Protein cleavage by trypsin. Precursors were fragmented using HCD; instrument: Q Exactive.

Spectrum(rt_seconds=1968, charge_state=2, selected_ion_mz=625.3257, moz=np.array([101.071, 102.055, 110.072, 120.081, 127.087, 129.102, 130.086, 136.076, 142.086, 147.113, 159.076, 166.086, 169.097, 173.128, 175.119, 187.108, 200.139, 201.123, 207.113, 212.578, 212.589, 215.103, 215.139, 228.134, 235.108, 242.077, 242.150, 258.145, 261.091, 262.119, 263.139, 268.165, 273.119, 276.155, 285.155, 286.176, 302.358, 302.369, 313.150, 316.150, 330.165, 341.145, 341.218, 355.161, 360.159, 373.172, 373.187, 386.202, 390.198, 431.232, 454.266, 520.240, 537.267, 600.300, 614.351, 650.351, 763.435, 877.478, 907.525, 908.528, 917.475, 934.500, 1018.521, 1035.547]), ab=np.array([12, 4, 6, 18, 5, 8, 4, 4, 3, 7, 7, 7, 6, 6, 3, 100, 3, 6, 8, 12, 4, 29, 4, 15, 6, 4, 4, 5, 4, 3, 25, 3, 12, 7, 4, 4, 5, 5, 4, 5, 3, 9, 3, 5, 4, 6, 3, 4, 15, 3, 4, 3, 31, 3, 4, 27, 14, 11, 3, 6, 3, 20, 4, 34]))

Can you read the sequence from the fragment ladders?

Taking the precursor at m/z 625.3257 with its charge of 2+, we get a neutral mass of 1248.637 Da.

The y ladder begins at 19.018 (water plus a proton) and is read from the C-terminus:
y1 147.113: +128.095 = K
y2 276.155: +129.042 = E
y3 390.198: +114.043 = N
y4 537.267: +147.069 = F
y5 650.351: +113.084 = L/I
y6 763.435: +113.084 = L/I
y7 877.478: +114.043 = N
y8 934.500: +57.022 = G
y9 1035.547: +101.047 = T
Whole peptide (MH+) minus the last y ion: 214.10 = perhaps D + V (order unknown)

b ladder as read from the N-terminus, with a proton (1.007) as the base:
b2 215.103: +214.096 = perhaps D + V (order unknown)
b3 316.150: +101.047 = T
b4 373.172: +57.022 = G
b6 600.300: +227.128 = perhaps A + R, or L/I + N, or Q + V (order unknown)

From these steps alone: [214.096]TGNLLFNEK. Any L could be I.

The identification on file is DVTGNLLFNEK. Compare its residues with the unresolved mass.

214.096: DV, 214.095 by calculation
Total: 1248.635 Da calculated, 1248.637 Da from the precursor.

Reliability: confident, 99%
Labelled peaks: 187.108 a2+, 1035.547 y9+, 537.267 y4+, 215.103 b2+, 650.351 y5+, 934.500 y8+, 120.081 imm F, 228.134 int(NL), 390.198 y3+, 763.435 y6+, 273.119 int(TGN), 877.478 y7+, 129.102 y1-H2O+, 147.113 y1+, 159.076 int(TG), 276.155 y2+, 373.172 b4+, 173.128 int(VT-CO), 201.123 int(VT), 316.150 b3+, 258.145 y2-H2O+, 355.161 b4-H2O+, 1018.521 y9-NH3+, 386.202 int(TGNL), 130.086 y1-NH3+, 102.055 imm E, 285.155 int(GNL), 341.218 int(NLL), 262.119 int(FN), 200.139 int(NL-CO), 520.240 y4-NH3+, 917.475 y8-NH3+, 600.300 b6+